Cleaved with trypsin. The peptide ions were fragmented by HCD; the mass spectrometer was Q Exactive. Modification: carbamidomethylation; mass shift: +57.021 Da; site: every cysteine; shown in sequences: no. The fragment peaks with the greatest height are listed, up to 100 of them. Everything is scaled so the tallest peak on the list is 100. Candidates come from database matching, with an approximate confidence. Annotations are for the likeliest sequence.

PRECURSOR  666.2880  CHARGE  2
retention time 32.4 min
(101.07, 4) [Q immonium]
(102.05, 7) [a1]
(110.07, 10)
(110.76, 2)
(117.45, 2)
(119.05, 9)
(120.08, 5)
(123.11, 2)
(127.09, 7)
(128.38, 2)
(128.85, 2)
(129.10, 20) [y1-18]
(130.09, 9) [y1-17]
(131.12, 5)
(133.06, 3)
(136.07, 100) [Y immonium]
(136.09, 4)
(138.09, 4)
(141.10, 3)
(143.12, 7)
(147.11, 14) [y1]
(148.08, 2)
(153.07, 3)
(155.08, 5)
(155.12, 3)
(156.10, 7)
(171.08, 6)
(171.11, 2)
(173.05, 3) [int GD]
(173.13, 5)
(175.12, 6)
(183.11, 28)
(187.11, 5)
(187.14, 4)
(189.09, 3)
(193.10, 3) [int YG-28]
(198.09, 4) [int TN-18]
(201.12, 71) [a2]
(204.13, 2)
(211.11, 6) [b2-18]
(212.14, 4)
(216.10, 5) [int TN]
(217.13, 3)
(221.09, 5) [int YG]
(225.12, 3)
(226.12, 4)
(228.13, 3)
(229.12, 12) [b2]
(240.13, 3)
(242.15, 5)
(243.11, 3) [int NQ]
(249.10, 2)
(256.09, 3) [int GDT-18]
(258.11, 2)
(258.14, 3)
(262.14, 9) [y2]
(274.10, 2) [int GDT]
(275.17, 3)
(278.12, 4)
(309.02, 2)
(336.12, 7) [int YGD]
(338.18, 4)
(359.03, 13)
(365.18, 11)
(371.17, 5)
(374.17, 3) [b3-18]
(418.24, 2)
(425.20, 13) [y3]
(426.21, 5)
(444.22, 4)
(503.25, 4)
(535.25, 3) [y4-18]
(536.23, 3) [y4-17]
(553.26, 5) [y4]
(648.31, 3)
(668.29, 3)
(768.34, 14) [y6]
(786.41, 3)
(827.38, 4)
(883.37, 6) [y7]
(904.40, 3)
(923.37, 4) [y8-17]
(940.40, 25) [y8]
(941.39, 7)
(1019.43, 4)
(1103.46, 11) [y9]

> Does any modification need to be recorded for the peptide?
Yes, as follows: deamidation on N10.

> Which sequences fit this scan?
EVYGDTNQYN(deam)K, confident, 99%

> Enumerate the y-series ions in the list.
y1, y2, y3, y4, y6, y7, y8 and y9.

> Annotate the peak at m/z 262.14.
It is y2 at m/z 262.14: the last 2 residues (NK), charge 1+.

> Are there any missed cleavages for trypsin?
None were missed.

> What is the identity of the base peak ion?
Assignment for m/z 136.07: Y immonium, i.e. the immonium ion of tyrosine.